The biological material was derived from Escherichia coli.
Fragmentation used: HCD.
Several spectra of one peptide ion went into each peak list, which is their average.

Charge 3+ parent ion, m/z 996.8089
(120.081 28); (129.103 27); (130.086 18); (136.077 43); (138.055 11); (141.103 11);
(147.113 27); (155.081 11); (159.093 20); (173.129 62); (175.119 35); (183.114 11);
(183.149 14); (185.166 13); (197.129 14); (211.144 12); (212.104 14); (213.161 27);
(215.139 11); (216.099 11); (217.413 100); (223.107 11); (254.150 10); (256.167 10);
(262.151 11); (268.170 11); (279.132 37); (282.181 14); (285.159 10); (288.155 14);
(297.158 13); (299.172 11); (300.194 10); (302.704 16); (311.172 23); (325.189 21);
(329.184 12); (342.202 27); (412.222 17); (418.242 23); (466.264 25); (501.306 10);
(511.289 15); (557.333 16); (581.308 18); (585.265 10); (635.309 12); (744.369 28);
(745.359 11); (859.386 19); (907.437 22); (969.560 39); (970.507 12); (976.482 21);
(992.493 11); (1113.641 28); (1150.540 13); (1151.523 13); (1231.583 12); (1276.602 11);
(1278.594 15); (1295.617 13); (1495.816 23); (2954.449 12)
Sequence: GGLTVTPGIGVQWNSENQNEYYYGVSR (prob. 90%)
Elemental formula: C132H194N36O44
Calculated mass: 2987.4050 Da
Matched intensity: 26%
Bonds covered: 9 of 26
Source protein: MltA-interacting protein (mipA, P0A908)
Organism: Escherichia coli
Order not shown by the fragments: G1-T4, V5-N17, N19-E20, G24-V25
What each peak is: 175.119 y1 | 262.151 y2 | 418.242 y4 | 581.308 y5 | 744.369 y6 | 907.437 y7 | 1150.540 y9 | 1278.594 y10 | 329.184 b4 | 311.172 b4-H2O | 511.289 b6-H2O | 268.170 internal PGI | 285.159 internal GVQ | 325.189 internal PGIG | 136.077 immonium Y | 159.093 immonium W